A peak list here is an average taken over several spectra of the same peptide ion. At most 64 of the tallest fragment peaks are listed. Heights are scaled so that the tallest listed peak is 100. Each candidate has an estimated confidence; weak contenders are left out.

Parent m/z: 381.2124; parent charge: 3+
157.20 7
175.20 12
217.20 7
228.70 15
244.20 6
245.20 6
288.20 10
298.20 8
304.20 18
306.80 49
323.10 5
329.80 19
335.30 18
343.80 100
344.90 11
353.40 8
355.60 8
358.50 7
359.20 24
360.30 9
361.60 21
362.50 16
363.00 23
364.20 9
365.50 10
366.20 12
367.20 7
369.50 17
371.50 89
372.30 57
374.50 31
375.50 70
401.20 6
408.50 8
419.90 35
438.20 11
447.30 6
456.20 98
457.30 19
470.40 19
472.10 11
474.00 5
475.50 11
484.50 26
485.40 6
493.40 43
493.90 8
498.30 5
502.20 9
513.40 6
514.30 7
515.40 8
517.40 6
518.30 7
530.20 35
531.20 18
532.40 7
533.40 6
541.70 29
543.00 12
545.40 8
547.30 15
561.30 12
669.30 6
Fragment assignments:
m/z 175.20: y1
m/z 228.70: y4++
m/z 244.20: y2-H2O
m/z 245.20: y2-NH3
m/z 304.20: b2
m/z 306.80: y5++
m/z 343.80: b5++
m/z 359.20: y3
m/z 371.50: y6++
m/z 375.50: prec-H2O+++
m/z 401.20: b3
m/z 419.90: y7++
m/z 456.20: y4
m/z 457.30: y4 iso1
m/z 484.50: b8++ or y8-H2O++
m/z 493.40: y8++
m/z 530.20: b4
Proposed peptide: RFPERPPSR
Confidence: 99%
Chemical formula: C50H80N18O13
Theoretical neutral mass: 1140.6152 Da
Intensity explained: 53%
Backbone bonds with an ion: 7 of 8

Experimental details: The sample was prepared from Schizosaccharomyces pombe. Tandem mass spectra were obtained by CID. Low-resolution MS/MS; allow 0.5 m/z on fragment masses.